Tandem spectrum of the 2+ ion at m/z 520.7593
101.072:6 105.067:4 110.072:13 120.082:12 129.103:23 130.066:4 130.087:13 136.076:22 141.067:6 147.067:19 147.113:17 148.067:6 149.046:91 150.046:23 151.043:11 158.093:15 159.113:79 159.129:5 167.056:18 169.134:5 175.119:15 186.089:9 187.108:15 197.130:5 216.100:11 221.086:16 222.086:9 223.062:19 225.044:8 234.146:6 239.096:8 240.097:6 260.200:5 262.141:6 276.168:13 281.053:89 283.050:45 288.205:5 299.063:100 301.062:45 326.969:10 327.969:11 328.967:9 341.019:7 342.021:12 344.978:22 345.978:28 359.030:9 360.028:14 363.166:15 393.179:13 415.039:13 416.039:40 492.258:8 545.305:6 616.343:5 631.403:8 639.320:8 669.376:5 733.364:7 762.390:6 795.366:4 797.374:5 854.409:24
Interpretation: SVSQFVMDK
P(correct): 99%
Chemical formula: C45H73N11O15S; Calculated monoisotopic mass: 1039.5008 Da; Mass error: +3.1 ppm; Bond coverage: 5 of 8; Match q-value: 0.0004; Measured neutral mass: 1039.504 Da; Stretches of unproven order: S1-V2, S3-Q4, F5-V6
Peak labels: a2 (159.113), y7 (854.409), y1-H2O (129.103), y1 (147.113), b2 (187.108), y3 (393.179), y1-NH3 (130.087), immonium F (120.082), y5 (639.320), y2 (262.141), immonium Q (101.072)

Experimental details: The sample under study is from Saccharomyces cerevisiae. Experimental condition: material: mitochondria; genotype: wild type; method: Orbitrap Exploris 480, DDA positive mode. The peptides result from digestion with trypsin. Fragmentation was done with HCD.